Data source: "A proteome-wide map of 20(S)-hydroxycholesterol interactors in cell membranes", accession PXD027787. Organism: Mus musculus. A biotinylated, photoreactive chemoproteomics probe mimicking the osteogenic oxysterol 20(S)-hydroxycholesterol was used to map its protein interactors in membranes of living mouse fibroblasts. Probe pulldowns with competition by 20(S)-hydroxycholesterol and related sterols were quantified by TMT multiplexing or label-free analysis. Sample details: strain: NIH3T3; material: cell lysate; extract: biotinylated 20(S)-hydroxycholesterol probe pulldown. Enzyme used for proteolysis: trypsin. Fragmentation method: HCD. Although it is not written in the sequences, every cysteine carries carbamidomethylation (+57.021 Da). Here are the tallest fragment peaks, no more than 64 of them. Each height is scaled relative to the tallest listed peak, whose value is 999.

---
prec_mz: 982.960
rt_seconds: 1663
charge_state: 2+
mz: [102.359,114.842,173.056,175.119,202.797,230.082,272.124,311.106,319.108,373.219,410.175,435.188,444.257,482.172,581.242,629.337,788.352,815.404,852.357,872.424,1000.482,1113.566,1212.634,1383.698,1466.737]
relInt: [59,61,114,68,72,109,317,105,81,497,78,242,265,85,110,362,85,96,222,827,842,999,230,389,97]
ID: [+43.0058]-EVYM[+15.9949]GNVIQGGEGQAPTR (confidence 90%)
Modified residues: carbamylation on the N-terminus and oxidation on M4 | Formula: C81H129N25O30S | Calculated mass: 1963.9058 Da | Bonds covered: 13 of 17 | Source protein: Acetyl-CoA acetyltransferase, mitochondrial (Acat1, Q8QZT1) | Protein positions: 85-102 | Residues the ladder does not order: G5-N6, G11-E12, G13-Q14, P16-T17
Labelled peaks:
173.056 → b(1)
175.119 → y(1)
272.124 → b(2)
311.106 → internal-YM[+15.9949]
319.108 → internal-M[+15.9949]GN
373.219 → y(3)
410.175 → internal-VYM[+15.9949]
435.188 → b(3)
444.257 → y(4)
482.172 → internal-YM[+15.9949]GN
629.337 → y(6)
815.404 → y(8)
852.357 → b(7)
872.424 → y(9)
1000.482 → y(10)
1113.566 → y(11)
1212.634 → y(12)
1383.698 → y(14)
1466.737 → y(15)-CH4SO